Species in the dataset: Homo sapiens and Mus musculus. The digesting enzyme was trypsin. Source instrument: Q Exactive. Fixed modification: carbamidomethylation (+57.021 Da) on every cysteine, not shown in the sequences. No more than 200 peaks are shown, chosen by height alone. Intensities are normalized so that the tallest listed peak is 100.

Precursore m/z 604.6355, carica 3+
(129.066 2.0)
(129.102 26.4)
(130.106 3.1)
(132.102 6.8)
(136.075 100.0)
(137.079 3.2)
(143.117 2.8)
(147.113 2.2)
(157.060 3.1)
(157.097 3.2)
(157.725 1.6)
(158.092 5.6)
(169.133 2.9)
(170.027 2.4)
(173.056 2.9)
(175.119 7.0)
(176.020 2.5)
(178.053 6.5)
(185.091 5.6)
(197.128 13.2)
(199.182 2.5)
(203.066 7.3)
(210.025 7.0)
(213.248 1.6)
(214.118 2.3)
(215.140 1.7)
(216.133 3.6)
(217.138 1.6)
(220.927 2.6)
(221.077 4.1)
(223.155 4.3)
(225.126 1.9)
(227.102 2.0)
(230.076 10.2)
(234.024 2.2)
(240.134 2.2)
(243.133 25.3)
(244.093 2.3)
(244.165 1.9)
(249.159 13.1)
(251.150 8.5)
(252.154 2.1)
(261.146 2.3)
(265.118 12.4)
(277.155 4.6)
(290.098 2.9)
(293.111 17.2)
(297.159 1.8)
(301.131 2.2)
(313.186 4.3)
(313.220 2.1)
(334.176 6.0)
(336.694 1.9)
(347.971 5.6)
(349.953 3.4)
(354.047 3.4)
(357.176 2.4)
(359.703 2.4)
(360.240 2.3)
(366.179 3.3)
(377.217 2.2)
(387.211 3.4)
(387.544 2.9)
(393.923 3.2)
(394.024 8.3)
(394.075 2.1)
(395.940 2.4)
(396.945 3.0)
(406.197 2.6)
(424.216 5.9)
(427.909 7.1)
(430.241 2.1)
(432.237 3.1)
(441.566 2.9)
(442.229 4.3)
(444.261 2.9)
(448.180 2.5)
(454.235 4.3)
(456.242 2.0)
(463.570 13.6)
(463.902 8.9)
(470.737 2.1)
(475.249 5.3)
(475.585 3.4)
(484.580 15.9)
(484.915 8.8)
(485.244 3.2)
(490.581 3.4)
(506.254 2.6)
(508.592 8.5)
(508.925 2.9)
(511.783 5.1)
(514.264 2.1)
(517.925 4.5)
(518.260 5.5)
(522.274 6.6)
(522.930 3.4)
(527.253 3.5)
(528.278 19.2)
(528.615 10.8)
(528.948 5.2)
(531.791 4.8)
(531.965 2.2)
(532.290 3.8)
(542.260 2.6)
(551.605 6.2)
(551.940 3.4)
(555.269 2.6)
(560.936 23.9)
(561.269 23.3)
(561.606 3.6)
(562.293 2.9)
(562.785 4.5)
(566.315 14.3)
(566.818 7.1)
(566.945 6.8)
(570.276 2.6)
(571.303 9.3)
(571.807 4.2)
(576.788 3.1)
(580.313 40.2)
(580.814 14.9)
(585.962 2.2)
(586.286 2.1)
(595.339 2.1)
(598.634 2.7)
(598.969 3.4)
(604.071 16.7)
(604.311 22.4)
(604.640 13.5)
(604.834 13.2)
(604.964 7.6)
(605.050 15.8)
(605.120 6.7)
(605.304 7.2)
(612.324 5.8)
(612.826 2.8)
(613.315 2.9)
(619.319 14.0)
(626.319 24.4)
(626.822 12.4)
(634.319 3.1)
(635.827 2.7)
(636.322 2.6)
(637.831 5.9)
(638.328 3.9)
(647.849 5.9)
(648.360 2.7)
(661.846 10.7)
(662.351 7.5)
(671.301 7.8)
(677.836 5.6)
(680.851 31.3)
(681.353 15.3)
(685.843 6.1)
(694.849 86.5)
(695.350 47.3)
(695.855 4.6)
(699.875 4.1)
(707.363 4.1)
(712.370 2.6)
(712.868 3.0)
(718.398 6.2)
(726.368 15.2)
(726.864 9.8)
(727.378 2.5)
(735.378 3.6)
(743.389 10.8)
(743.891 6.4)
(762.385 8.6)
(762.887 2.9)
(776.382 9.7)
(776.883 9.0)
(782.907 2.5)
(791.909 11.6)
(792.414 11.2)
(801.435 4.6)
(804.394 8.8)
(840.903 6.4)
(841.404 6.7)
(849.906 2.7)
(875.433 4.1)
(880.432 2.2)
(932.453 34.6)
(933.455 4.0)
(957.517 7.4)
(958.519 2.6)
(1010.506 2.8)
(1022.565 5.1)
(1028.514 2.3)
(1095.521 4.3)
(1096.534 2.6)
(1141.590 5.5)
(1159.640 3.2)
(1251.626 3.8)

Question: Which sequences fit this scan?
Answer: GGDPSKEPERVVHYEI, probability 0.99

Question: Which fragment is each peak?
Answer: 132.102 y1, 136.075 imm Y, 137.079 imm Y isotope, 230.076 b3, 243.133 y2-H2O, 261.146 y2, 313.186 int(PSK), 406.197 y3-H2O, 424.216 y3, 442.229 int(PSKE), 514.264 y8-NH3++, 527.253 b10++, 528.278 y13+++, 528.615 y13+++ isotope, 528.948 y13+++ 2nd isotope, 542.260 b6, 562.293 y9-H2O++, 562.785 y9-NH3++, 571.303 y9++, 571.807 y9++ isotope, 576.788 b11++, 598.634 p-H2O+++, 598.969 p-NH3+++, 604.640 p+++, 626.319 b12++, 626.822 b12++ isotope, 635.827 y10++, 671.301 b7, 685.843 b13-H2O++, 694.849 b13++, 695.350 b13++ isotope, 695.855 b13++ 2nd isotope, 699.875 y11++, 718.398 int(PERVVH), 743.389 y12++, 743.891 y12++ isotope, 776.382 b14++, 776.883 b14++ isotope, 782.907 y13-H2O++, 791.909 y13++, 792.414 y13++ isotope, 840.903 b15++, 841.404 b15++ isotope, 1141.590 y9, 1251.626 b12